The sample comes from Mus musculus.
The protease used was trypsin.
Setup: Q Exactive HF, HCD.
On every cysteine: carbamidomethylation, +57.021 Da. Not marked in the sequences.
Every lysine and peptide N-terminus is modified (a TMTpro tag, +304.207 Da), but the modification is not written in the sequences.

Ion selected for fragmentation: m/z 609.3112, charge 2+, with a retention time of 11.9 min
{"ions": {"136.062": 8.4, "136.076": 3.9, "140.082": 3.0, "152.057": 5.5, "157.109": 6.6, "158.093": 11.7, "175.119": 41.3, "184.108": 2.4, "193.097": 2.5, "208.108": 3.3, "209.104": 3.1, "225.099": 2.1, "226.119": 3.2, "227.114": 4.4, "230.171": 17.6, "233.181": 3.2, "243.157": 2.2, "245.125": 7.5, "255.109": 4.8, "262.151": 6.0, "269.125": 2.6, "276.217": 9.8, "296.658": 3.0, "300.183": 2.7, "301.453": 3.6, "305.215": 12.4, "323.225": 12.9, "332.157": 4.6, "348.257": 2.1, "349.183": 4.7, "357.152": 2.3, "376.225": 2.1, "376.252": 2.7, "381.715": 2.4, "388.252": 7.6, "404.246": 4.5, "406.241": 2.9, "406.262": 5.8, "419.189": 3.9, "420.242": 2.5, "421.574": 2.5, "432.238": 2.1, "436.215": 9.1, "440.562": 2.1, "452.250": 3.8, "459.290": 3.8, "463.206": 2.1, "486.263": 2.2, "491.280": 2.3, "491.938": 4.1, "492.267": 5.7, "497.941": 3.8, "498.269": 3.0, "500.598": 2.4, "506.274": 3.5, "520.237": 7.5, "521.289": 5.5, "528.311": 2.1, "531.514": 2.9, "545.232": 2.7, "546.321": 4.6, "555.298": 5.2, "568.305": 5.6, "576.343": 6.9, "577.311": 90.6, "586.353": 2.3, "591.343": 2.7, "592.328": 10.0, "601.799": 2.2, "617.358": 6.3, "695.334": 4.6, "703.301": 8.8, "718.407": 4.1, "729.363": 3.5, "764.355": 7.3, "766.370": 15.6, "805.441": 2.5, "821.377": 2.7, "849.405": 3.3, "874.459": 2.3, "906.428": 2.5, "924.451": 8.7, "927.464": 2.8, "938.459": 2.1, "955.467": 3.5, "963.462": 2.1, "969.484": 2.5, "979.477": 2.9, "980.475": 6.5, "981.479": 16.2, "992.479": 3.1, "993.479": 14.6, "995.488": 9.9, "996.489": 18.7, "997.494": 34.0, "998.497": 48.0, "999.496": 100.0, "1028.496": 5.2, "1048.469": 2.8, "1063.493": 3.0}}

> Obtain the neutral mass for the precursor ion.
Subtract 1.00728 from the m/z and multiply the result by 2: 1216.608 Da.

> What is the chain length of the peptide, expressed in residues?
Residue count: 9.

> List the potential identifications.
M[Oxidation]ASATSSSR - 99%

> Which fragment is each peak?
157.109 [y1-18] | 158.093 [y1-17] | 175.119 [y1] | 245.125 [y2-17] | 262.151 [y2] | 305.215 [cleaved tag] | 332.157 [y3-17] | 349.183 [y3] | 419.189 [y4-17] | 436.215 [y4] | 452.250 [b1] | 459.290 [b2-64] | 520.237 [y5-17] | 546.321 [b3-64] | 577.311 [parent-64^2+] | 617.358 [b4-64] | 695.334 [y7] | 718.407 [b5-64] | 766.370 [y8] | 805.441 [b6-64] | 938.459 [b7-18]

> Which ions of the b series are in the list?
b1.

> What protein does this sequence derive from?
E3 ubiquitin-protein ligase UHRF1 (Uhrf1, Q8VDF2), residues 391 to 399.